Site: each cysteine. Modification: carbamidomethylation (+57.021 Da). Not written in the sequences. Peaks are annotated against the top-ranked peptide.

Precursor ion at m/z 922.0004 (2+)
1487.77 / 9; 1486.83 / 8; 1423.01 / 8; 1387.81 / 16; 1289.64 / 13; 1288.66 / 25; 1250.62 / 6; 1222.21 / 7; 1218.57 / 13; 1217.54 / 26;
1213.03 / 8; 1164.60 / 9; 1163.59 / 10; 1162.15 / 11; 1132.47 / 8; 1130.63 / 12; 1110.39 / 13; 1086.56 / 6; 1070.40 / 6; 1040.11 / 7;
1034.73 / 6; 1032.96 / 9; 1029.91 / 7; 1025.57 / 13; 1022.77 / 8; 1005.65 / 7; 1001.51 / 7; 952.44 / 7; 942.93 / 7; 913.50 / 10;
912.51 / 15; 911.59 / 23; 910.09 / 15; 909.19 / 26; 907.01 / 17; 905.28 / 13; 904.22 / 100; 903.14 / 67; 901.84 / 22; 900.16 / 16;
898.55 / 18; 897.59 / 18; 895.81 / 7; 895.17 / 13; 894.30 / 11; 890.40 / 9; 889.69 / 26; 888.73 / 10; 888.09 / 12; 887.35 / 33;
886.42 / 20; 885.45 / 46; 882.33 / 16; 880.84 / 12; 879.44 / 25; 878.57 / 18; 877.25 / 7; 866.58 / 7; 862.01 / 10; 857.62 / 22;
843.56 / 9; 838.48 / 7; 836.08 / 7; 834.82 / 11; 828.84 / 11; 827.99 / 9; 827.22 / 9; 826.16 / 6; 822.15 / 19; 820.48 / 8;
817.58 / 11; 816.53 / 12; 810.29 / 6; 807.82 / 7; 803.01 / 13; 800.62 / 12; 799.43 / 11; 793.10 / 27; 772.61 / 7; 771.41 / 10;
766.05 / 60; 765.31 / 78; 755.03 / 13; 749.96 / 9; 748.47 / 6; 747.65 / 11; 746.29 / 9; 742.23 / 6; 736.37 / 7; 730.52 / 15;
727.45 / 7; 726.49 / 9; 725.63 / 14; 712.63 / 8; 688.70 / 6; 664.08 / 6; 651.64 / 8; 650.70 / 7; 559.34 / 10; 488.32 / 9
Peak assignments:
488.32	y4
559.34	y5 +A
771.41	y7 +IV
1001.51	y9 +DD
1130.63	y10 +E
1217.54	y11 +S
1288.66	y12 +A
1387.81	y13 +V
1486.83	y14 +V
878.57	y17^2 +VAV
1218.57	y11 M+1
1289.64	y12 M+1
Leading candidate: SVAVVVASEDDIVAANKR
Confidence: uncertain
Lower-ranked matches: SVAVVVASEDDLVAANKR [uncertain]
Neutral mass: 1841.986 Da

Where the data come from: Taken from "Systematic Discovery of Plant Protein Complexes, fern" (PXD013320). The sample originates from Ceratopteris richardii. The sample: run type: fraction series; material: frond extract; extract: native extract, size exclusion chromatography. The peptides come from proteins digested with trypsin. What were the spectra measured on? Orbitrap Fusion. Expect fragment mass errors of up to 0.5 m/z.